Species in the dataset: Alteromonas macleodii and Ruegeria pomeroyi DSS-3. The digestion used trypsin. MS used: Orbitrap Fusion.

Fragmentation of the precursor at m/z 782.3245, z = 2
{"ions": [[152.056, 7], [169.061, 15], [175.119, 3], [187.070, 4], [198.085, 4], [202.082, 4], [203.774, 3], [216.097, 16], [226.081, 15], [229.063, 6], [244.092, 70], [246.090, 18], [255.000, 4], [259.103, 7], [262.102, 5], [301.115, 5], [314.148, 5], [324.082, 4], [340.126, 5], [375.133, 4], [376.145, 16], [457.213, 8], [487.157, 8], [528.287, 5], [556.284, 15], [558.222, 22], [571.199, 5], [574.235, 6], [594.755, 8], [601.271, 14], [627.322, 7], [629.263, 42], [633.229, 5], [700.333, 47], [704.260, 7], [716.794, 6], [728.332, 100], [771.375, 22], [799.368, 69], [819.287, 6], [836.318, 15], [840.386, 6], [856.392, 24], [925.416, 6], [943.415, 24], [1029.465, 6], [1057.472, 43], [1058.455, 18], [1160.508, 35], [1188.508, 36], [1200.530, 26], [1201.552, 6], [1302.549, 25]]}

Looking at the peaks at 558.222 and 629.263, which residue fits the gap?
Observed difference: 71.041. Matching residue: alanine (A). Residue mass: 71.037.

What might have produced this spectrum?
GDNRDAVAGSNMNEGG
Confidence in the match: firm

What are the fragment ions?
- 187.070: DA internal
- 198.085: AGS-H2O internal
- 202.082: SN internal
- 216.097: AGS internal
- 244.092: y3-H2O
- 246.090: NM internal
- 259.103: a3
- 262.102: y3
- 301.115: NEG internal
- 375.133: MNE internal
- 376.145: y4
- 457.213: NRDA internal
- 558.222: b5
- 594.755: b12 2+
- 601.271: a6
- 629.263: b6
- 700.333: a7
- 728.332: b7
- 771.375: a8
- 799.368: b8
- 819.287: y9-NH3
- 836.318: y9
- 856.392: b9
- 925.416: b10-H2O
- 943.415: b10
- 1029.465: a11
- 1057.472: b11
- 1160.508: a12
- 1188.508: b12
- 1302.549: b13

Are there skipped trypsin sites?
1 skipped, after R4.